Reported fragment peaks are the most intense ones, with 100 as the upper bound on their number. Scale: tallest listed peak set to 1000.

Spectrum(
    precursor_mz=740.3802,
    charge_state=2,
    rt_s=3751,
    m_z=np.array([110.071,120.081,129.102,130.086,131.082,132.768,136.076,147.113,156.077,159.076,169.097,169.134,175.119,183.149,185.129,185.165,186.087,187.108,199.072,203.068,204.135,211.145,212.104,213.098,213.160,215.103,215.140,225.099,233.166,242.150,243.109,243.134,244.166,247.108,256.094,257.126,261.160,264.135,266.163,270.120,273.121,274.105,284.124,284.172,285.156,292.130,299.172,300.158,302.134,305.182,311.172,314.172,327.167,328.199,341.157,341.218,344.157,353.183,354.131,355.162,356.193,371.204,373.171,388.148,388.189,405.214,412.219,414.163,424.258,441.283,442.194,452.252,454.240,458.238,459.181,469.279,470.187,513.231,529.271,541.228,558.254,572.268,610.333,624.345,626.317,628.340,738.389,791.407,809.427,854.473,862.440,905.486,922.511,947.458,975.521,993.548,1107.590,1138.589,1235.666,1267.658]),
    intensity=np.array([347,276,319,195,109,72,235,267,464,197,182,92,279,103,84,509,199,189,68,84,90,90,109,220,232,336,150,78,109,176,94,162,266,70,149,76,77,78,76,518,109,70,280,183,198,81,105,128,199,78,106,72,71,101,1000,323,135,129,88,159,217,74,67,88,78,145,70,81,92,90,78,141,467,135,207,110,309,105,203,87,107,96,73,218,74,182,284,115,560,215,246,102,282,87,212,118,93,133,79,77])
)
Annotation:
y1	156.077
y2	213.098
y3	270.120
y4	341.157
y5	454.240
y7	624.345
y8	738.389
y9	809.427
y9++	405.214
y10	922.511
y11	993.548
y12	1107.590
b2	215.103
b3	302.134
b4	373.171
b6	558.254
b14	1267.658
y10-NH3	905.486
b3-H2O	284.124
b4-H2O	355.162
b5-NH3	470.187
b6-NH3	541.228
a2	187.108
internal AGG	186.087
internal IAG	242.150
internal ANG	243.109
internal DSA-H2O	256.094
internal ANA	257.126
internal SAN	273.121
internal DSA	274.105
internal NGL	285.156
internal NAL	299.172
internal SANA	344.157
internal LANG	356.193
internal DSAN	388.148
imm. H	110.071
Proposed sequence: VDSANALANGLIAGGH
Confidence: 99%
Modified residues: none
Calculated monoisotopic mass: 1478.7478 Da
Cleavages seen: 13 of 15
Source protein: Spectrin beta chain, non-erythrocytic 2 (SPTBN2, O15020)
Protein positions: 1751-1766
Order taken from the database: V1-D2, G10-L11

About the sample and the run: The sample originates from Homo sapiens. Sample conditions: clinical group: histologically normal; time: adult; material: frontal cortex; extract: SDS-PAGE gel protein fractionation; method: gel fractionation, LTQ Orbitrap Elite; fraction: 03. Peptides were fragmented with HCD.